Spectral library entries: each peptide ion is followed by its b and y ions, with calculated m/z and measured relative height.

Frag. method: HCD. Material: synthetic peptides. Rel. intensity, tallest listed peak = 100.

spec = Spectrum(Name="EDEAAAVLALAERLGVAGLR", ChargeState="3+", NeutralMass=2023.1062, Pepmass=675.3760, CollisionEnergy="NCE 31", productMz=[175.119, 245.077, 345.224, 374.119, 416.262, 421.272, 445.157, 485.793, 515.330, 516.194, 521.312, 572.352, 577.854, 587.231, 613.372, 669.914, 685.436, 686.299, 719.449, 754.967, 790.486, 799.383, 841.537, 870.420], rel=[4, 20, 1, 3, 2, 3, 10, 3, 1, 8, 8, 3, 14, 7, 42, 76, 2, 4, 70, 100, 75, 1, 1, 1], ann=["y1", "b2", "y3", "b3", "y4", "y8++", "b4", "y9++", "y5", "b5", "y10++", "y6", "y11++", "b6", "y12++", "y13++", "y7", "b7", "y14++", "y15++", "y16++", "b8", "y8", "b9"])

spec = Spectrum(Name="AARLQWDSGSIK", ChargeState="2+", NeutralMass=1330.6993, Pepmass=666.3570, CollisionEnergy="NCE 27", productMz=[143.081, 147.113, 260.197, 299.183, 347.229, 404.250, 412.267, 464.735, 491.282, 536.762, 540.325, 606.309, 726.405, 792.389, 841.432, 920.447, 928.464, 985.485, 1033.531, 1072.517, 1185.601], rel=[3, 63, 22, 8, 10, 9, 7, 3, 96, 11, 15, 12, 14, 16, 100, 8, 9, 15, 10, 57, 57], ann=["b2", "y1", "y2", "b3", "y3", "y4", "b4", "b8++", "y5", "b10++", "b5", "y6", "b6", "y7", "b7", "y8", "b8", "b9", "y9", "b10", "b11"])

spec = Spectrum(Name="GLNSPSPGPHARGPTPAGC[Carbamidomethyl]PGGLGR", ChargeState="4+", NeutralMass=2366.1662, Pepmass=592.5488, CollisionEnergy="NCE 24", productMz=[171.113, 232.140, 278.664, 285.156, 358.679, 372.188, 387.190, 402.246, 459.267, 471.235, 521.759, 551.281, 553.283, 556.320, 570.285, 572.290, 604.641, 614.813, 633.652, 636.976, 666.003, 676.846, 695.013, 712.365, 713.863, 716.351, 733.028, 773.372, 797.908, 826.419, 829.421, 844.409, 857.931, 906.434, 906.458, 941.462, 949.974, 998.500], rel=[16, 1, 28, 8, 2, 12, 1, 2, 4, 2, 1, 3, 1, 35, 1, 1, 15, 1, 4, 1, 86, 1, 46, 1, 1, 1, 100, 2, 1, 2, 1, 1, 1, 11, 11, 1, 1, 2], ann=["b2", "y2", "y6++", "b3", "y7++", "b4", "y8++", "y4", "y5", "y10++", "y11++", "b18+++", "y17+++", "y6", "y12++", "y18+++", "y19+++", "b13++", "y20+++", "b20+++", "y21+++", "y14++", "y22+++", "y15++", "b15++", "y7", "y23+++", "y8", "b17++", "b18++", "y17++", "y9", "y18++", "b19++", "y19++", "y10", "y20++", "y21++"])

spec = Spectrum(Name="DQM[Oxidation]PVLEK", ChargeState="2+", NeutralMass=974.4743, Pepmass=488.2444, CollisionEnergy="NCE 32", productMz=[147.113, 244.093, 276.155, 293.184, 366.702, 389.239, 391.128, 488.308, 585.361, 587.249, 700.333, 732.396, 829.376], rel=[23, 61, 17, 3, 4, 35, 23, 7, 100, 2, 1, 37, 1], ann=["y1", "b2", "y2", "y5++", "y6++", "y3", "b3", "y4", "y5", "b5", "b6", "y6", "b7"])

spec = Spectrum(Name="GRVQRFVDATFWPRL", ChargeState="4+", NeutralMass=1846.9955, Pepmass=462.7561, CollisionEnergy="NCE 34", productMz=[132.102, 193.132, 299.183, 385.256, 479.764, 515.283, 565.807, 571.335, 639.341, 718.404], rel=[28, 8, 6, 100, 82, 21, 36, 43, 24, 12], ann=["y1", "y3++", "b5++", "y3", "b8++", "b9++", "b10++", "y4", "b11++", "y5"])

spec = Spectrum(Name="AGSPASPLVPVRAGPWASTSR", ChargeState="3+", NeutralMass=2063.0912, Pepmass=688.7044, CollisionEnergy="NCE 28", productMz=[175.119, 216.098, 313.151, 384.188, 471.220, 521.268, 642.844, 692.378, 748.920, 797.447, 840.963, 876.481, 877.478, 925.008], rel=[4, 4, 9, 4, 6, 2, 24, 10, 5, 100, 29, 14, 6, 7], ann=["y1", "b3", "b4", "b5", "b6", "y5", "y12++", "y13++", "y14++", "y15++", "y16++", "y17++", "b10", "y18++"])

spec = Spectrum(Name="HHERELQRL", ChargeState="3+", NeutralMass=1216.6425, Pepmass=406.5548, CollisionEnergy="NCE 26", productMz=[132.102, 138.066, 275.125, 280.638, 288.203, 407.748, 416.262, 465.731, 472.270, 529.346, 540.799, 658.388], rel=[1, 2, 6, 2, 1, 5, 2, 2, 21, 2, 100, 2], ann=["y1", "b2++", "b2", "b4++", "y2", "y6++", "y3", "b7++", "y7++", "y4", "y8++", "y5"])

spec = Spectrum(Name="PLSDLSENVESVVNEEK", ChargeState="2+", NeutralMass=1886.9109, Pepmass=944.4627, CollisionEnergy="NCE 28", productMz=[147.113, 211.144, 298.176, 413.203, 519.241, 526.287, 618.309, 804.410, 933.452, 1146.564, 1275.606, 1362.638, 1677.781], rel=[49, 97, 45, 90, 45, 41, 43, 73, 85, 49, 45, 100, 47], ann=["y1", "b2", "b3", "b4", "y4", "b5", "y5", "y7", "y8", "y10", "y11", "y12", "y15"])

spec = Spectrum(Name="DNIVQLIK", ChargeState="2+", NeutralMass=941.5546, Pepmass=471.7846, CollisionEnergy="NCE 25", productMz=[147.113, 230.077, 260.197, 343.161, 357.250, 373.281, 442.230, 501.340, 600.408, 683.372, 713.492], rel=[25, 86, 14, 22, 3, 11, 4, 49, 100, 14, 47], ann=["y1", "b2", "y2", "b3", "y6++", "y3", "b4", "y4", "y5", "b6", "y6"])

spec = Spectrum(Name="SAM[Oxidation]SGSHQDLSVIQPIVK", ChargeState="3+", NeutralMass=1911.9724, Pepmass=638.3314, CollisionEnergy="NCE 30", productMz=[147.113, 159.076, 246.181, 306.112, 349.234, 393.144, 398.768, 450.165, 456.318, 459.175, 515.717, 559.233, 584.377, 688.898, 697.461, 760.925, 796.529, 804.441, 877.959, 883.561, 913.477, 917.342, 996.645, 1030.426, 1111.672, 1117.458, 1216.526], rel=[24, 46, 19, 14, 9, 3, 6, 5, 100, 21, 10, 8, 25, 9, 80, 22, 29, 69, 46, 55, 4, 15, 7, 10, 9, 11, 5], ann=["y1", "b2", "y2", "b3", "y6++", "b4", "y7++", "b5", "y4", "b9++", "b10++", "b11++", "y5", "y12++", "y6", "y14++", "y7", "y15++", "y16++", "y8", "y17++", "b9", "y9", "b10", "y10", "b11", "b12"])

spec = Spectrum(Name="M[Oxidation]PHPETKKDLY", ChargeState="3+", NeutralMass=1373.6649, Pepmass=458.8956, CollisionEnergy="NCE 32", productMz=[182.081, 245.095, 295.165, 304.628, 333.695, 382.154, 384.219, 448.740, 497.266, 538.287, 540.761, 565.796, 597.303, 608.250, 614.322, 666.382, 709.297, 767.430, 837.392, 896.472, 993.525], rel=[100, 19, 10, 1, 3, 19, 48, 1, 56, 26, 6, 50, 7, 7, 17, 14, 2, 18, 2, 7, 35], ann=["y1", "b2", "y2", "b5++", "y5++", "b3", "y6++", "y7++", "y8++", "y4", "b9++", "y9++", "b10++", "b5", "y10++", "y5", "b6", "y6", "b7", "y7", "y8"])

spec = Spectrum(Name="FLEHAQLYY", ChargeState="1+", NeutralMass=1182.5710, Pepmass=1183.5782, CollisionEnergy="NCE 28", productMz=[261.160, 345.145, 390.202, 527.261, 586.287, 598.298, 657.324, 726.357, 794.383, 839.441, 923.426, 1002.504, 1036.510], rel=[2, 1, 1, 34, 1, 62, 1, 92, 22, 100, 6, 63, 1], ann=["b2", "y2", "b3", "b4", "y4", "b5", "y5", "b6", "y6", "b7", "y7", "b8", "y8"])

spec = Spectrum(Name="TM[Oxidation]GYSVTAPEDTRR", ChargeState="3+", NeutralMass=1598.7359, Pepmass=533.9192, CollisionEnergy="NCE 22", productMz=[175.119, 216.638, 249.090, 306.112, 387.199, 422.717, 432.268, 469.175, 473.241, 522.775, 566.291, 647.823, 676.334, 676.337, 749.851], rel=[1, 1, 13, 2, 1, 1, 1, 2, 5, 4, 17, 8, 100, 100, 6], ann=["y1", "y3++", "b2", "b3", "y6++", "y7++", "y3", "b4", "y8++", "y9++", "y10++", "y11++", "y12++", "y5", "y13++"])

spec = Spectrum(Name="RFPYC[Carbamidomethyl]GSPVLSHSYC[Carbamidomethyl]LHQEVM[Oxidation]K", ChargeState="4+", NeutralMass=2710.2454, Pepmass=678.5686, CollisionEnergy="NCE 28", productMz=[147.113, 282.650, 294.148, 304.177, 362.665, 391.176, 434.692, 483.219, 483.220, 512.231, 532.753, 549.925, 564.293, 589.295, 615.299, 632.811, 644.310, 650.318, 655.797, 663.317, 724.324, 724.326, 744.856, 767.842, 773.686, 781.345, 787.377, 806.709, 824.385, 826.388, 868.377, 900.461, 906.403, 922.445, 965.961, 1064.498, 1264.614], rel=[27, 10, 8, 10, 9, 14, 24, 23, 23, 17, 10, 16, 42, 8, 94, 10, 11, 29, 32, 34, 60, 60, 11, 57, 8, 41, 11, 12, 78, 12, 81, 12, 14, 100, 14, 34, 8], ann=["y1", "b4++", "y2", "b2", "b5++", "b6++", "b7++", "b8++", "y11+++", "y12+++", "b9++", "y13+++", "b4", "b10++", "y15+++", "b11++", "y16+++", "y5", "y10++", "y17+++", "b5", "y11++", "b13++", "y12++", "b19+++", "b6", "y6", "b20+++", "y13++", "b14++", "b7", "y7", "b15++", "y15++", "y16++", "b9", "b11"])